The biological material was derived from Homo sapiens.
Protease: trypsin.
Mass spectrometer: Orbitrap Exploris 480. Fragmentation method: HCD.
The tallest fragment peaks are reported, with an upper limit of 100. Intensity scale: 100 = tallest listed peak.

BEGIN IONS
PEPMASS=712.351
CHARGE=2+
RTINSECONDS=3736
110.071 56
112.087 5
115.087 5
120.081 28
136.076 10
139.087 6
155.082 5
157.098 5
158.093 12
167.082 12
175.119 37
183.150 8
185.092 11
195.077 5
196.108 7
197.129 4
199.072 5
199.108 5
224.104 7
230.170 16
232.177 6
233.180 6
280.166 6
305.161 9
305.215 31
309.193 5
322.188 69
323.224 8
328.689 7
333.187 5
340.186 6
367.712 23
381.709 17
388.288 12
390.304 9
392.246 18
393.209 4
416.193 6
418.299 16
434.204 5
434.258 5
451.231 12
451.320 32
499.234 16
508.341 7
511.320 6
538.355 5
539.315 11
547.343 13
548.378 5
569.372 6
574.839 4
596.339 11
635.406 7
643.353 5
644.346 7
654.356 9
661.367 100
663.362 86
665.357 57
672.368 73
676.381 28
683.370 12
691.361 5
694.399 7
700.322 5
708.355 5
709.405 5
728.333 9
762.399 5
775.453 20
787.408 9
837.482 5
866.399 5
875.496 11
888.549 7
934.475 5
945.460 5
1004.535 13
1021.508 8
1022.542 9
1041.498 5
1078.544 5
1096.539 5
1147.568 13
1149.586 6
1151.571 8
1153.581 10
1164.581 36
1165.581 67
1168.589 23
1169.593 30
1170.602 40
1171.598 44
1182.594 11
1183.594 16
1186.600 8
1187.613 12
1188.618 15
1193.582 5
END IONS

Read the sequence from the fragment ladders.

Converting the precursor at m/z 712.351 (2+) to neutral mass gives 1422.687 Da.

Stepping through the y ions from the C-terminus, beginning from water plus a proton (19.018):
y1 175.119: +156.101 = R
y2 322.188: +147.069 = F
y3 451.231: +129.043 = E
y5 661.367: +210.136 = a gap that fits L/I + P (order open)
MH+ exceeds the last y ion by 762.33, corresponding to a stretch that the mass alone does not identify

b ladder from the N-terminus, baseline proton = 1.007:
b1 392.246: +391.239 = S with the terminal +304.21
b2 539.315: +147.069 = F
b3 596.339: +57.024 = G

The complement of y 661.367 lies 167.00 from b 596.339: S(+79.97)

That gives [+304.2071]-SFGS[+79.9663][210.136]EFR; these steps do not settle the rest.

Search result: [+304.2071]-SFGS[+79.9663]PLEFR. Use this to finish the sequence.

Gap 210.136 -> PL (210.137)
Its calculated mass is 1422.687 Da, and the precursor gives 1422.687.

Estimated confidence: 0.99
Peak labels:
  175.119 y1
  322.188 y2
  451.231 y3
  661.367 y5
  392.246 b1
  539.315 b2
  596.339 b3
  158.093 y1-NH3
  305.161 y2-NH3
  434.204 y3-NH3
  643.353 y5-H2O
  644.346 y5-NH3
  787.408 y7-H3PO4
  934.475 y8-H3PO4
  665.357 b4-H3PO4
  875.496 b6-H3PO4
  1004.535 b7-H3PO4
  511.320 a2
  663.362 precursor-H3PO4++
  340.186 int PLE
  112.087 imm R-NH3
  120.081 imm F
  305.215 intact tag